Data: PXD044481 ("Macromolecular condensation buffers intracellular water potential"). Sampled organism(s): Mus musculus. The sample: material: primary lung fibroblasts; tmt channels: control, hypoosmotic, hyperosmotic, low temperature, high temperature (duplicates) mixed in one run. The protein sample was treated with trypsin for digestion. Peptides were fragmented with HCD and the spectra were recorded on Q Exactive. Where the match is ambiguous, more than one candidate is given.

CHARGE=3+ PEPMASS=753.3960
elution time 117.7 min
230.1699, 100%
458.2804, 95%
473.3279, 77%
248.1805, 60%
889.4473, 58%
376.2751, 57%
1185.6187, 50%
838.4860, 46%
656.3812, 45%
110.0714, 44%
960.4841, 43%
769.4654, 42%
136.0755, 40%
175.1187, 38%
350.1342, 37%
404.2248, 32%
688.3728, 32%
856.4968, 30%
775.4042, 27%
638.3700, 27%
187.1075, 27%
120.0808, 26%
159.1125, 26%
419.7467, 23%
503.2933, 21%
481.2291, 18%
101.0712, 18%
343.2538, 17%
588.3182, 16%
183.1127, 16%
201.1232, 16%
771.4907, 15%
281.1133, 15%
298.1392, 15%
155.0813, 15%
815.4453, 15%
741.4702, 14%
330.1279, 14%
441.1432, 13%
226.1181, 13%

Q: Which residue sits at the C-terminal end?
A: Arginine (R).

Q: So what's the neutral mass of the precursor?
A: It comes to 2257.166 Da, via (m/z − 1.00728) × 3.

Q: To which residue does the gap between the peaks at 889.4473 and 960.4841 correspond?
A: The residue matching the gap of 71.0368 is alanine (A), residue mass 71.0371.

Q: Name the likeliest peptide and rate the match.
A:
1. [TMT6plex]-LDPTLSVDDLANSGQVGTAR | 99%

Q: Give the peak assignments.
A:
175.1187,y1
404.2248,y4
503.2933,y5
688.3728,y7
775.4042,y8
889.4473,y9
960.4841,y10
343.2538,b1
458.2804,b2
656.3812,b4
769.4654,b5
856.4968,b6
1185.6187,b9
638.3700,b4-H2O
838.4860,b6-H2O
741.4702,a5
159.1125,internal SV-CO
183.1127,internal LS-H2O
187.1075,internal SV
201.1232,internal LS
330.1279,internal VDD
101.0712,imm. Q
230.1699,tag ion